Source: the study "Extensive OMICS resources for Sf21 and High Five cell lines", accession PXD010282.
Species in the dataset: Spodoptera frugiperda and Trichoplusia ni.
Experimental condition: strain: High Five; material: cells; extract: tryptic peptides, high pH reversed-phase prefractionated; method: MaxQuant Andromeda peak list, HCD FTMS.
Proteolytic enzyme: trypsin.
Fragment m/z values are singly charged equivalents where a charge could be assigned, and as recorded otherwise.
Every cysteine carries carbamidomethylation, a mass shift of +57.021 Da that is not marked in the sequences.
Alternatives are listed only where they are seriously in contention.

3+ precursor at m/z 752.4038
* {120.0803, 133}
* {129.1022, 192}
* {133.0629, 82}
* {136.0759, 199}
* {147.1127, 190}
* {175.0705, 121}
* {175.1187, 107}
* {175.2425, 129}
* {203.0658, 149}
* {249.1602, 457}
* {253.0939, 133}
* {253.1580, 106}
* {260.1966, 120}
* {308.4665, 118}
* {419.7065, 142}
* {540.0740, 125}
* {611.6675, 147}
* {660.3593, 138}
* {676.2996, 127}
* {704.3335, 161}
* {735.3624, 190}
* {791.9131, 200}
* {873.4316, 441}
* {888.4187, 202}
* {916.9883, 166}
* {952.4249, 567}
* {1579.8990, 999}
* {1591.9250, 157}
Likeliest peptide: IYFHDPNERPVTLYHILK - strong, 90%
Modifications: none | Calculated mass: 2254.1899 Da | Precursor mass error: -0.1 ppm | Stretches of unproven order: I1-D5, P6-T12, H15-I16
Peak identities: 1579.8990 -> y13, 249.1602 -> a2, 873.4316 -> b14++, 791.9131 -> b13++, 136.0759 -> imm(Y), 129.1022 -> y1-H2O, 735.3624 -> b12++, 147.1127 -> y1, 120.0803 -> imm(F), 253.0939 -> int HD, 676.2996 -> b5, 260.1966 -> y2